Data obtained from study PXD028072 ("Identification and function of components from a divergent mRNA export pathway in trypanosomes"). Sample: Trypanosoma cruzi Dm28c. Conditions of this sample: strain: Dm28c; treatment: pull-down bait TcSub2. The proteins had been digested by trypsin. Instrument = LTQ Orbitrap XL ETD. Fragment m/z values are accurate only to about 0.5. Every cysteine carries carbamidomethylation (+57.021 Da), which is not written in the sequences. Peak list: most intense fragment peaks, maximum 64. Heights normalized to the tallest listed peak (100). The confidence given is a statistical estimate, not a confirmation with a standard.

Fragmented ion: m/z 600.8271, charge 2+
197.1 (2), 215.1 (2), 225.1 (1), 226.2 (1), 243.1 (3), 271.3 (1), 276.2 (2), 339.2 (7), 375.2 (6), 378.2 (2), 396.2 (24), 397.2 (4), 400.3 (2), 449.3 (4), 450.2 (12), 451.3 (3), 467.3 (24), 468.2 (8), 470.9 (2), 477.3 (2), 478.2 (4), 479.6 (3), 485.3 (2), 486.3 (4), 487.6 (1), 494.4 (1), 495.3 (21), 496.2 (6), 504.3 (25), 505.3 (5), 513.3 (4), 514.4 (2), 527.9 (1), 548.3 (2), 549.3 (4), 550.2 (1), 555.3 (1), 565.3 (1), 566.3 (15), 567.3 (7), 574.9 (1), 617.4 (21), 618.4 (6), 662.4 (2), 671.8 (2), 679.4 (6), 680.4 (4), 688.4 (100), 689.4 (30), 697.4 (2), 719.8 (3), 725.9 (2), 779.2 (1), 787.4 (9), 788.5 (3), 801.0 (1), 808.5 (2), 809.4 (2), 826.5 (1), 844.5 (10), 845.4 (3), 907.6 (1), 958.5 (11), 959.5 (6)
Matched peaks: 276.2 [y2] | 375.2 [y3] | 504.3 [y4] | 617.4 [y5] | 688.4 [y6] | 787.4 [y7] | 844.5 [y8] | 958.5 [y9] | 243.1 [b2] | 513.3 [b5] | 697.4 [b7] | 486.3 [y4-18] | 339.2 [b3-18] | 396.2 [b4-18] | 495.3 [b5-18] | 566.3 [b6-18] | 679.4 [b7-18] | 809.4 [b8-17] | 215.1 [a2] | 505.3 [y4+i] | 514.4 [b5+i] | 618.4 [y5+i] | 689.4 [y6+i] | 788.5 [y7+i] | 845.4 [y8+i] | 959.5 [y9+i]
Peptide: ELNGVAIEVEK [secure, 99%]
PTMs: none | Monoisotopic mass: 1199.6398 Da | Intensity explained: 73% | Cleavages seen: 8 of 10 | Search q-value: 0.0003 | Protein match: RRM domain-containing protein (TCDM_05498, V5BN95) | Protein positions: 177-187